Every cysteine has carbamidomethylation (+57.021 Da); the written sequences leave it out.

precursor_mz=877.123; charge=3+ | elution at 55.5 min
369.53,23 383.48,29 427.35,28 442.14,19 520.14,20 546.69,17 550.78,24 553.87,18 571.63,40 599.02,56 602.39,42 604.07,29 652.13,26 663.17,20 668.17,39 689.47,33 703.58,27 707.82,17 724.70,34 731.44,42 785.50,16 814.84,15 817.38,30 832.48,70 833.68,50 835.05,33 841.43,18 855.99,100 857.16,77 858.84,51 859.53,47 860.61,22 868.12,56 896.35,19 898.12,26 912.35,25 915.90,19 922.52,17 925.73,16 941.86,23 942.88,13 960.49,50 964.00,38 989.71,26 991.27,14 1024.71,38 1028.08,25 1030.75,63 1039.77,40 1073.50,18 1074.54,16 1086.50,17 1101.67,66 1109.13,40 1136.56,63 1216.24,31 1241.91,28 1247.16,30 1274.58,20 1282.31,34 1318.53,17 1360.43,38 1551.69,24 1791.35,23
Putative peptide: VVDLPGAYSLAAFTSEENITSAFVK
Est. probability: 90%
Other contenders: n/a
Modified residues: none; Explained intensity: 12%; Observed mass: 2628.347 Da
Assignments:
369.53,23 [?] 383.48,29 [y7++] 427.35,28 [b4] 442.14,19 [?] 520.14,20 [?] 546.69,17 [?] 550.78,24 [?] 553.87,18 [?] 571.63,40 [?] 599.02,56 [?] 602.39,42 [?] 604.07,29 [?] 652.13,26 [y6 or b7] 663.17,20 [y12++] 668.17,39 [?] 689.47,33 [?] 703.58,27 [b14++] 707.82,17 [?] 724.70,34 [?] 731.44,42 [?] 785.50,16 [?] 814.84,15 [?] 817.38,30 [?] 832.48,70 [?] 833.68,50 [?] 835.05,33 [?] 841.43,18 [?] 855.99,100 [?] 857.16,77 [?] 858.84,51 [?] 859.53,47 [?] 860.61,22 [?] 868.12,56 [?] 896.35,19 [?] 898.12,26 [?] 912.35,25 [?] 915.90,19 [?] 922.52,17 [?] 925.73,16 [?] 941.86,23 [?] 942.88,13 [?] 960.49,50 [?] 964.00,38 [?] 989.71,26 [y18++ or b19++] 991.27,14 [?] 1024.71,38 [?] 1028.08,25 [?] 1030.75,63 [?] 1039.77,40 [b20++] 1073.50,18 [?] 1074.54,16 [?] 1086.50,17 [b11] 1101.67,66 [?] 1109.13,40 [?] 1136.56,63 [?] 1216.24,31 [y23++] 1241.91,28 [?] 1247.16,30 [?] 1274.58,20 [?] 1282.31,34 [?] 1318.53,17 [?] 1360.43,38 [?] 1551.69,24 [?] 1791.35,23 [?]

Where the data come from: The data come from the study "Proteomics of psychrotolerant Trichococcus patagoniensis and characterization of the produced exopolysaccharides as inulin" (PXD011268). Sample species: Trichococcus patagoniensis. Sample details: strain: DSM 18806T; material: cells; treatment: growth at 0 °C; extract: French press lysate, in-gel tryptic digest; fraction: gel slice b. For digestion, trypsin was used. The instrument in this experiment was LTQ Orbitrap; ions were fragmented by CID. Fragment m/z values are accurate only to about 0.5.